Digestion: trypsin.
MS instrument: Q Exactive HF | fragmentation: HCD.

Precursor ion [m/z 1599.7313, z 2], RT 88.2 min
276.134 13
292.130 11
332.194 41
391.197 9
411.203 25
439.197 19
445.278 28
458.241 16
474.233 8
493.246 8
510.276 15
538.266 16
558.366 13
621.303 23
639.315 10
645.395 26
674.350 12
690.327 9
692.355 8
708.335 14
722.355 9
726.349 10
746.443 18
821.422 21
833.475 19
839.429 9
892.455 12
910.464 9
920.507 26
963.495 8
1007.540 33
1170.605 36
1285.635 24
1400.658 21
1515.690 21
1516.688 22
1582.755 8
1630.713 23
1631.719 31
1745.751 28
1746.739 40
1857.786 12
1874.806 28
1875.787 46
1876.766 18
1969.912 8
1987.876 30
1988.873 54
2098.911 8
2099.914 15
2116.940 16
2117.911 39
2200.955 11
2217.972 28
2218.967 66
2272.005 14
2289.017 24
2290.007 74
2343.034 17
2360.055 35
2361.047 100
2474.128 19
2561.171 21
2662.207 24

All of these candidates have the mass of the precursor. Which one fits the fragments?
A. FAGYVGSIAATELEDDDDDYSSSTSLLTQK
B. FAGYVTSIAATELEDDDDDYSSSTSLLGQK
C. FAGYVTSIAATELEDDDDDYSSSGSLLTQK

B fits best. Number of matched b and y ions: 3 for A, 27 for B and 23 for C.

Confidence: high
Identified fragments: b3 = 276.134; internal AGY = 292.130; y3 = 332.194; internal AGYV = 391.197; a4 = 411.203; b4 = 439.197; y4 = 445.278; a5 = 510.276; b5 = 538.266; y5 = 558.366; b6-H2O = 621.303; b6 = 639.315; y6 = 645.395; b7-H2O = 708.335; b7 = 726.349; y7 = 746.443; b8-H2O = 821.422; y8 = 833.475; b8 = 839.429; b9-H2O = 892.455; b9 = 910.464; y9 = 920.507; b10-H2O = 963.495; y10 = 1007.540; y11 = 1170.605; y12 = 1285.635; y13 = 1400.658; y14 = 1515.690; y14+i = 1516.688; y15 = 1630.713; y15+i = 1631.719; y16 = 1745.751; y17-NH3 = 1857.786; y17 = 1874.806; y18 = 1987.876; y18+i = 1988.873; y19-H2O = 2098.911; y19-NH3 = 2099.914; y19 = 2116.940; y20-NH3 = 2200.955; y20 = 2217.972; y20+i = 2218.967; y21-NH3 = 2272.005; y21 = 2289.017; y22-NH3 = 2343.034; y22 = 2360.055